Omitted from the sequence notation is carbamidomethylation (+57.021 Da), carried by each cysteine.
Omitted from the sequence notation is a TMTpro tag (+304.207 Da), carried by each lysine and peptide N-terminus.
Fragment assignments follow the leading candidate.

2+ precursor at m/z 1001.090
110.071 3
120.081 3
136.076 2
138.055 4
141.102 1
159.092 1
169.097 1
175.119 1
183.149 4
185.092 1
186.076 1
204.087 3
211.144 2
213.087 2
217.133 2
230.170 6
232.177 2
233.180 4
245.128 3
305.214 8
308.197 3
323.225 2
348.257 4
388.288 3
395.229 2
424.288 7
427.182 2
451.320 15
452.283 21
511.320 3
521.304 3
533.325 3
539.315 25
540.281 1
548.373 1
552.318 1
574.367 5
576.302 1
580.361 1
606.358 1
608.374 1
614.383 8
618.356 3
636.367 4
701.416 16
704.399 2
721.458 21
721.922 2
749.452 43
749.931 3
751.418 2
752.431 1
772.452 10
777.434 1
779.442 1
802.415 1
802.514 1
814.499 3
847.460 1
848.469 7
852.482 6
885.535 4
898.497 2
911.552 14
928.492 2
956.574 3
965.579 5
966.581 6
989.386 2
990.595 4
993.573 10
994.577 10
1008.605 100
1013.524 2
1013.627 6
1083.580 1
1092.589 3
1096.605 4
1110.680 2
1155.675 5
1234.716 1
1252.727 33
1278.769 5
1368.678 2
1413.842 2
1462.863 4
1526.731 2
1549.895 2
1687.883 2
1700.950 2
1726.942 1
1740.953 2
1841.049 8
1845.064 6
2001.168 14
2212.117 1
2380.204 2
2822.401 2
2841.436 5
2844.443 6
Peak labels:
| m/z | ion |
|---|---|
| 120.08 | immonium F |
| 136.08 | immonium Y |
| 183.15 | PI-CO internal |
| 185.09 | SP internal |
| 211.14 | PI internal |
| 217.13 | PF-CO internal |
| 245.13 | PF internal |
| 305.21 | intact tag |
| 308.20 | PIP internal |
| 395.23 | SPIP internal |
| 424.29 | a1 |
| 451.32 | y1 |
| 452.28 | b1 |
| 511.32 | a2 |
| 521.30 | b2-H2O |
| 539.32 | b2 |
| 552.32 | PIPFP internal |
| 608.37 | a3 |
| 614.38 | y2 |
| 618.36 | b3-H2O |
| 636.37 | b3 |
| 701.42 | y3 |
| 721.46 | a4 |
| 749.45 | b4 |
| 814.50 | y4 |
| 911.55 | y5 |
| 965.58 | a6 |
| 966.58 | a6+i |
| 990.60 | y6-H2O |
| 993.57 | b6 |
| 994.58 | b6+i |
| 1008.61 | y6 |
| 1155.68 | y7 |
| 1234.72 | y8-H2O |
| 1252.73 | y8 |
| 1462.86 | y10 |
| 1549.90 | y11 |
| 2001.17 | p |
Sequence: FSPIPFPPLSYK
Chance of being right: 99%
PTMs: only the fixed ones; Calculated monoisotopic mass: 2000.1632 Da; Matched intensity: 70%; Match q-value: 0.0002; From protein: Pre-mRNA-processing-splicing factor 8 (Prpf8, G3V6H2); Location: 822-833; Species: Rattus norvegicus; Neutral mass: 2000.165 Da; Stretches of unproven order: none

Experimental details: Organism(s): Rattus norvegicus. Recorded for this sample: material: hippocampus; time: aged (70 weeks old at start); tmt mix: ethanol gavage and water gavage rats; fraction: 17. Enzymatic digestion was performed using trypsin. MS/MS acquired on Q Exactive HF.